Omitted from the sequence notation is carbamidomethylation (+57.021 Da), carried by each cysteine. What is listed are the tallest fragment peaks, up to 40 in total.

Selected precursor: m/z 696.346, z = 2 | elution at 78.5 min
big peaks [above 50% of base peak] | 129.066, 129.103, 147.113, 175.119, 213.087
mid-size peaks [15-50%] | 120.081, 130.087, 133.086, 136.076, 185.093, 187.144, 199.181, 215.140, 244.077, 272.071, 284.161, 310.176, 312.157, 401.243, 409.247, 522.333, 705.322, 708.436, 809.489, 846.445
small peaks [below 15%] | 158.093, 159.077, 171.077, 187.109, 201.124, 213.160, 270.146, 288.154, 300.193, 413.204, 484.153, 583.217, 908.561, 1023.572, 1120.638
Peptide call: (-17.03)-QCPDVTSVLVYK [0.99]
Formula: C62H98N14O20S; Calculated monoisotopic mass: 1390.6803 Da; Cleavages seen: 9 of 11; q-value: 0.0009; From protein: Acetyl-coenzyme A synthetase (KXV57_006713, A0A9P8NRX9); Taxon: Aspergillus fumigatus; Observed mass: 1390.677 Da
Assigned peaks: 147.11 is y1 | 310.18 is y2 | 409.25 is y3 | 522.33 is y4 | 708.44 is y6 | 809.49 is y7 | 908.56 is y8 | 1023.57 is y9 | 1120.64 is y10 | 272.07 is b2 | 484.15 is b4 | 583.22 is b5 | 129.10 is y1-H2O | 130.09 is y1-NH3 | 244.08 is a2 | 300.19 is int(SVL) | 312.16 is int(PDV) | 401.24 is int(TSVL) | 413.20 is int(PDVT) | 136.08 is Y immonium

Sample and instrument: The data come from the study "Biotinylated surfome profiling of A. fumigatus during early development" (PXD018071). The biological source of the sample is Aspergillus fumigatus CEA10. Recorded for this sample: strain: CEA10; extract: SDS buffer extract. Digestion protease: trypsin. The measurements were made on Q Exactive HF.